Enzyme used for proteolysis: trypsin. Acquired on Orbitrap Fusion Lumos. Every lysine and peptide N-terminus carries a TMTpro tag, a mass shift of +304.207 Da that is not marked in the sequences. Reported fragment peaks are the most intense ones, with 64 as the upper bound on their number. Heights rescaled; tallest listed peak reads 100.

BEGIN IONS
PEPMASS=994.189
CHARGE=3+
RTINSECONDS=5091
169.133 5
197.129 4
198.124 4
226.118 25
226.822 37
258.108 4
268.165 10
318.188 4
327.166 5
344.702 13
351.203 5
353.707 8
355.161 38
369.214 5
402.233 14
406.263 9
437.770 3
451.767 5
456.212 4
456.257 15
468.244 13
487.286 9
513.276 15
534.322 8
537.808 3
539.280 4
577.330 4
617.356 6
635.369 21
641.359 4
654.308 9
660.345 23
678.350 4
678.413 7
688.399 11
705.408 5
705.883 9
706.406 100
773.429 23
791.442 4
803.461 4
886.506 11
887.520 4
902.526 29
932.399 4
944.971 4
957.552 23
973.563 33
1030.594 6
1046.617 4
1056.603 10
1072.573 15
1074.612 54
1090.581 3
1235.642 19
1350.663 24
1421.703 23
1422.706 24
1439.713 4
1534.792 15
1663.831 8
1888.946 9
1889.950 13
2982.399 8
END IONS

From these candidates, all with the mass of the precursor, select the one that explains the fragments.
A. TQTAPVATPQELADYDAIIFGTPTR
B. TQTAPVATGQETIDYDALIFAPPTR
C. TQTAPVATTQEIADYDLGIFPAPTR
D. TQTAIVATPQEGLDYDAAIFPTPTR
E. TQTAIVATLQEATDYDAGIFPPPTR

Answer: A (TQTAPVATPQELADYDAIIFGTPTR). Ion matches (b and y): 12 for A, 8 for B, 8 for C, 8 for D and 4 for E.

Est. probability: 0.99
Labelled peaks:
| m/z | ion |
|---|---|
| 678.350 | y(6) |
| 791.442 | y(7) +I |
| 1090.581 | y(10) +DAI |
| 1439.713 | y(13) +ADY |
| 406.263 | b(1) +T |
| 534.322 | b(2) +Q |
| 635.369 | b(3) +T |
| 706.406 | b(4) +A |
| 803.461 | b(5) +P |
| 902.526 | b(6) +V |
| 973.563 | b(7) +A |
| 1074.612 | b(8) +T |
| 456.257 | y(4)-H2O |
| 513.276 | y(5)-H2O |
| 660.345 | y(6)-H2O |
| 773.429 | y(7)-H2O |
| 957.552 | y(9)-H2O |
| 1072.573 | y(10)-H2O |
| 1235.642 | y(11)-H2O |
| 1350.663 | y(12)-H2O |
| 1421.703 | y(13)-H2O |
| 1534.792 | y(14)-H2O |
| 1663.831 | y(15)-H2O |
| 1888.946 | y(17)-H2O |
| 944.971 | y(17)-H2O 2+ |
| 617.356 | b(3)-H2O |
| 688.399 | b(4)-H2O |
| 1056.603 | b(8)-H2O |
| 678.413 | a(4) |
| 1046.617 | a(8) |
| 169.133 | internal-PV-CO |
| 197.129 | internal-PV |
| 198.124 | internal-PQ-CO |
| 226.118 | internal-PQ |
| 258.108 | internal-QE |
| 268.165 | internal-APV |
| 327.166 | internal-TPQ |
| 355.161 | internal-PQE |
| 369.214 | internal-TAPV |
| 456.212 | internal-TPQE |
| 468.244 | internal-PQEL |
| 539.280 | internal-PQELA |
| 654.308 | internal-PQELAD |
| 1422.706 | y(13)-H2O isotope |
| 1889.950 | y(17)-H2O isotope |